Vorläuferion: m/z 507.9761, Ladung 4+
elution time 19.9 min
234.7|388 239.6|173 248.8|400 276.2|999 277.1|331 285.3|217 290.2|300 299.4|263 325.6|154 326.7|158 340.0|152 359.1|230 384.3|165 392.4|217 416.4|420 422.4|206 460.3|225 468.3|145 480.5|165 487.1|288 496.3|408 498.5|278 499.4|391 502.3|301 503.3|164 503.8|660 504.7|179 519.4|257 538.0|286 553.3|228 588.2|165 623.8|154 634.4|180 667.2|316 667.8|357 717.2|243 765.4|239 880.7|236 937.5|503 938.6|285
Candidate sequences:
1. SRDHTVSATHGDMDQN[+0.9840]TR (confidence 0.90)
2. SRDHTVSATHGDMDQ[+0.9840]NTR (confidence 0.05)
The fragments leave the site open.
Monoisotopic mass: 2027.8715 Da
Measured neutral mass: 2027.875 Da
Assigned peaks (best match):
234.7|388(n/a) 239.6|173(n/a) 248.8|400(b4++) 276.2|999(y2) 277.1|331(n/a) 285.3|217(n/a) 290.2|300(n/a) 299.4|263(b5++) 325.6|154(n/a) 326.7|158(n/a) 340.0|152(n/a) 359.1|230(b3 or y9+++) 384.3|165(b11+++) 392.4|217(b7++) 416.4|420(y11+++) 422.4|206(n/a) 460.3|225(n/a) 468.3|145(a4) 480.5|165(n/a) 487.1|288(n/a) 496.3|408(b4) 498.5|278(n/a) 499.4|391(n/a) 502.3|301(n/a) 503.3|164(n/a) 503.8|660(prec-H2O++++) 504.7|179(n/a) 519.4|257(y4) 538.0|286(y9++ or b10-H2O++) 553.3|228(n/a) 588.2|165(y10++) 623.8|154(y11++ or b12-H2O++) 634.4|180(y5) 667.2|316(y12++) 667.8|357(n/a) 717.2|243(y13++) 765.4|239(y6) 880.7|236(y7) 937.5|503(y8) 938.6|285(y8 13C)

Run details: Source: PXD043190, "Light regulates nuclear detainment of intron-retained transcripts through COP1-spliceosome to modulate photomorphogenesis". Origin (species): Arabidopsis thaliana. Sample conditions: genotype: DCS4 overexpression (Flag tag); treatment: immunoprecipitation bait DCS4 (Flag tag). enzyme=trypsin. The peptide ions were fragmented by HCD; the mass spectrometer was Orbitrap Fusion. MS2 resolution: low (0.5 m/z tolerance).